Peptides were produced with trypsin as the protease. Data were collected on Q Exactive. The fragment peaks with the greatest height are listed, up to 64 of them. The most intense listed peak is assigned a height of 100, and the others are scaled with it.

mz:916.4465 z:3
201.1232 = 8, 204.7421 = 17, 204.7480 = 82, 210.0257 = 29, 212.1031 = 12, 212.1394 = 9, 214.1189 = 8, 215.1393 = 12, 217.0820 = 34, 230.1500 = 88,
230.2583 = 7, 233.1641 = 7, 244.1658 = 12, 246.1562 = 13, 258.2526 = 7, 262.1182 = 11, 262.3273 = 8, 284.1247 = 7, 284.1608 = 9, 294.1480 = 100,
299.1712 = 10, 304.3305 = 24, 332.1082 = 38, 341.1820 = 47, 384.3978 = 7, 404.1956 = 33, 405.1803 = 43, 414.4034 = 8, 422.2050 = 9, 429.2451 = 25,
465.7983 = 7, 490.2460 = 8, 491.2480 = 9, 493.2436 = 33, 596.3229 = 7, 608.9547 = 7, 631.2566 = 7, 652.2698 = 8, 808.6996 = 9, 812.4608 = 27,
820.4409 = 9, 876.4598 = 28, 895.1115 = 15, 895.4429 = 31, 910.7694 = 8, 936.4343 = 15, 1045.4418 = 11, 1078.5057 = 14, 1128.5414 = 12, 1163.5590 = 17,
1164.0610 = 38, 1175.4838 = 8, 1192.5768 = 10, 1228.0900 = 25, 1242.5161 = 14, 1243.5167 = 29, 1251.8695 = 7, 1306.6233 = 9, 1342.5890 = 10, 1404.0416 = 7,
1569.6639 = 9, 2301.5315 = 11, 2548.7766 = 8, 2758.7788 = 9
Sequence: TDDEAVEREEEAIRLDGLNVAQM(+15.99)K - probable
Modified residues: oxidation on M23
Molecular formula: C112H187N33O45S
Mass error: +3.5 ppm
Explained intensity: 53%
Order not fixed by the main ion series: T1-D2, E4-V6, E7-E9, A12-D16, G17-N19, M23-K24
Fragment matches:
m/z 217.08: b2
m/z 230.15: y2-CH4SO
m/z 294.15: y2
m/z 299.17: int VAQ
m/z 332.11: b3
m/z 404.20: y3-H2O
m/z 405.18: y3-NH3
m/z 422.21: y3
m/z 429.25: y4-CH4SO
m/z 493.24: y4
m/z 631.26: b6
m/z 652.27: b11++
m/z 812.46: y8-CH4SO
m/z 876.46: y8
m/z 895.11: precursor-CH4SO+++
m/z 895.44: precursor-CH4SO+++ M+1
m/z 910.77: precursor-NH3+++
m/z 936.43: b16++
m/z 1045.44: b9
m/z 1078.51: b19++
m/z 1163.56: b21++
m/z 1164.06: b21++ M+1